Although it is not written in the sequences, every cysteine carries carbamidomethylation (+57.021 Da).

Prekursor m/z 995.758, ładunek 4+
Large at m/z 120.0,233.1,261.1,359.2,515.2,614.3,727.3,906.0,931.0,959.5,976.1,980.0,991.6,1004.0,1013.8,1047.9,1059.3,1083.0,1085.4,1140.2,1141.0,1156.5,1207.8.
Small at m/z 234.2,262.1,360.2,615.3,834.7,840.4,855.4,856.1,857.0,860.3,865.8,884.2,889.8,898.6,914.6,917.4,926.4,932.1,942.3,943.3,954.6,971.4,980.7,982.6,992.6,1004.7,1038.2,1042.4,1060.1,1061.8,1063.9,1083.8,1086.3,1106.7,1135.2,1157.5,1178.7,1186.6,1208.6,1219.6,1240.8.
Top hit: FIVSDTAAHIVNTWRPSTQNMAHVM(+15.99)NAMLIVGVPSR
Posterior probability: 50%
Lower-ranked matches: FIVSDTAAHIVNTWRPSTQNM(+15.99)AHVMNAMLIVGVPSR [50%]
Protein match: Protein asunder (Asun, Q9VEX5)
Residues: 87-122
Assignments (top candidate):
- Imm-F, 120.0
- a2, 233.1
- b2, 261.1
- y2, 262.1
- y3, 359.2
- y5, 515.2
- y6, 614.3
- y6 isotope, 615.3
- y7, 727.3
- y8, 840.4
- b23+++, 860.3
- b9 or b25+++, 942.3
- y9, 971.4
- y26+++, 976.1
- b26+++, 980.0
- p-H2O++++, 991.6
- b27+++, 1004.0
- y27+++, 1013.8
- y10, 1042.4
- y28+++, 1059.3
- y29+++, 1083.0
- b29+++, 1085.4
- y30+++, 1106.7
- y21++, 1135.2
- y33+++ or b33+++, 1207.8

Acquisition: The study covers Drosophila melanogaster and Homo sapiens. Conditions of this sample: strain: S2. The proteins had been digested by trypsin. Run on Orbitrap Fusion. Fragment masses are of low resolution, good to about 0.5 m/z.